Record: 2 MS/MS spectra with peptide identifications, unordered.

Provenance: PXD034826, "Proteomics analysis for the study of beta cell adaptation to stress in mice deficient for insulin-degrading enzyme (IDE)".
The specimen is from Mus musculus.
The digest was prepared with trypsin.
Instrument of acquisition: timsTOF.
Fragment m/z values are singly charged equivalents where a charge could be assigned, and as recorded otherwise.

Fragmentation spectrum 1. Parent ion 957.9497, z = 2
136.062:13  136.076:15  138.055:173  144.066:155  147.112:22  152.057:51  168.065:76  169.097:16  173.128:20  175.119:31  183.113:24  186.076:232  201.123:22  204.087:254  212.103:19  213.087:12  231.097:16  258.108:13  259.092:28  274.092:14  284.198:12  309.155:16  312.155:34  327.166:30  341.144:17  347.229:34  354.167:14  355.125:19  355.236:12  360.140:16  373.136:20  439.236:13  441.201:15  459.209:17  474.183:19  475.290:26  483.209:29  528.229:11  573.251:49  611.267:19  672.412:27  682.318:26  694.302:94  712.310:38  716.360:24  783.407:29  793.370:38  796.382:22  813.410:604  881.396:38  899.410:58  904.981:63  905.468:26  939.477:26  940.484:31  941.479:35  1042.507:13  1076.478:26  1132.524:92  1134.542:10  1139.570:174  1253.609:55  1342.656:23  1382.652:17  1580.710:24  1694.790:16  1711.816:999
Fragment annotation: 716.360 = y6; 813.410 = y7 +P; 941.479 = y8 +Q; 1042.507 = y9 +T; 1139.570 = y10 +P; 1253.609 = y11 +N; 1382.652 = y12 +E; 201.123 = b2 +VT; 459.209 = b4 +EE; 573.251 = b5 +N; 899.410 = b8 +PTQ; 1580.710 = b14; 796.382 = y7-NH3; 183.113 = b2-H2O; 312.155 = b3-H2O; 441.201 = b4-H2O; 881.396 = b8-H2O; 1076.478 = b10-NH3; 173.128 = a2; 138.055 = oxonium HexNAc fragment; 144.066 = oxonium HexNAc fragment; 168.065 = oxonium HexNAc-2H2O; 186.076 = oxonium HexNAc-H2O; 204.087 = oxonium HexNAc; 1711.816 = Y0; 212.103 = int. NP; 213.087 = int. TE-H2O; 231.097 = int. TE; 259.092 = int. EE; 309.155 = int. PTQ-H2O; 327.166 = int. PTQ; 341.144 = int. ENP; 355.125 = int. EEN-H2O; 360.140 = int. TEE; 373.136 = int. EEN; 474.183 = int. TEEN; 682.318 = int. PPSRED
Interpretation: VTEENPTQPPSREDL and O-linked sugar of composition HexNAc1 (+203.079 Da), position not fixed by the fragments (0.90)

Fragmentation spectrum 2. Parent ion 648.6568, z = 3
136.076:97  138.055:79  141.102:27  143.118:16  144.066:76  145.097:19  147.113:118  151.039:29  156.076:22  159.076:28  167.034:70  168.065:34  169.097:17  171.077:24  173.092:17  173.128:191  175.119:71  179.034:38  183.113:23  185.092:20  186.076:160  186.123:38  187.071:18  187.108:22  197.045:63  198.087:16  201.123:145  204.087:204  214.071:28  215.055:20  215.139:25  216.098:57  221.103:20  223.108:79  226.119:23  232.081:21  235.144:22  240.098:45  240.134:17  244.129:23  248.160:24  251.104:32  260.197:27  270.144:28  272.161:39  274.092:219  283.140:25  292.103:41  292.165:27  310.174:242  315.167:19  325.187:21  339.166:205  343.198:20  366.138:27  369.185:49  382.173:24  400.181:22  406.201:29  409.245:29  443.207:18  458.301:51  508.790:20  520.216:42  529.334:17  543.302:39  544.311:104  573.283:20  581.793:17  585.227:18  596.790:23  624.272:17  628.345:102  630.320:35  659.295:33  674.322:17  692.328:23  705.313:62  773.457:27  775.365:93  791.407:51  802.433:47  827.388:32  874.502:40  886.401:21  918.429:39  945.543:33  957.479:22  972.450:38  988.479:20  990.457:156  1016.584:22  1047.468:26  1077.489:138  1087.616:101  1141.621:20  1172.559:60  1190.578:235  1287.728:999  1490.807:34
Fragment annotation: 147.113 = y1 +K; 773.457 = y7; 874.502 = y8 +T; 945.543 = y9 +A; 1016.584 = y10 +A; 508.790 = y10^2+; 1087.616 = y11 +A; 544.311 = y11^2+; 201.123 = b2 +SL; 272.161 = b3 +A; 343.198 = b4 +A; 1141.621 = b12; 183.113 = b2-H2O; 325.187 = b4-H2O; 173.128 = a2; 138.055 = oxonium HexNAc fragment; 144.066 = oxonium HexNAc fragment; 168.065 = oxonium HexNAc-2H2O; 186.076 = oxonium HexNAc-H2O; 204.087 = oxonium HexNAc; 274.092 = oxonium NeuAc-H2O; 292.103 = oxonium NeuAc; 366.138 = oxonium HexHexNAc; 1287.728 = Y0; 1490.807 = Y1; 145.097 = int. AT-CO; 159.076 = int. TG; 173.092 = int. AT; 186.123 = int. GK; 226.119 = int. AAT-H2O; 244.129 = int. AAT; 315.167 = int. AAAT
Interpretation: SLAAATGKQELAK, carrying O-linked sugar of composition HexNAc1Hex1NeuAc1 (+656.228 Da) at an undetermined site (0.90)